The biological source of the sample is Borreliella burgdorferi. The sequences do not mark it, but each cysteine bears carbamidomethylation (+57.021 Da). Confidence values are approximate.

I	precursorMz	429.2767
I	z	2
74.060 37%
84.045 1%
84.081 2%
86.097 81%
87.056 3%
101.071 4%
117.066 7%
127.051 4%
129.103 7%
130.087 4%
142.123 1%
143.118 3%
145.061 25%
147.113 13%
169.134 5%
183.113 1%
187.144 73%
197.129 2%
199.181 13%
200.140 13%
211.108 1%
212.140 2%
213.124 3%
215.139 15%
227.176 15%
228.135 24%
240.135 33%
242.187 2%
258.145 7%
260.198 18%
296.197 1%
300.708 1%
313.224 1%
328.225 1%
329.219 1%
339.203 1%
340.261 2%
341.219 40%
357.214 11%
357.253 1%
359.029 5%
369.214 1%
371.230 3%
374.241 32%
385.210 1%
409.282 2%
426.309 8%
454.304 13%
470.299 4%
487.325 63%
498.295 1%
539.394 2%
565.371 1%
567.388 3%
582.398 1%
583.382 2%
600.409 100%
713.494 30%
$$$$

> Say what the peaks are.
84.045 (Imm-Q-NH3), 84.081 (Imm-K-NH3), 86.097 (Imm-L/I), 101.071 (Imm-Q), 129.103 (y(1)-H2O), 130.087 (y(1)-NH3), 147.113 (y(1)), 240.135 (b(2)-H2O), 242.187 (int(KI)), 258.145 (b(2)), 300.708 (y(5)(2+)), 341.219 (int(VLQ)), 371.230 (b(3)), 454.304 (int(IVLQ)), 470.299 (b(4)), 487.325 (y(4)), 565.371 (b(5)-H2O), 583.382 (b(5)), 600.409 (y(5))

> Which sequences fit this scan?
[+42.0106]-SKIVLQK
Reliability: high, 99%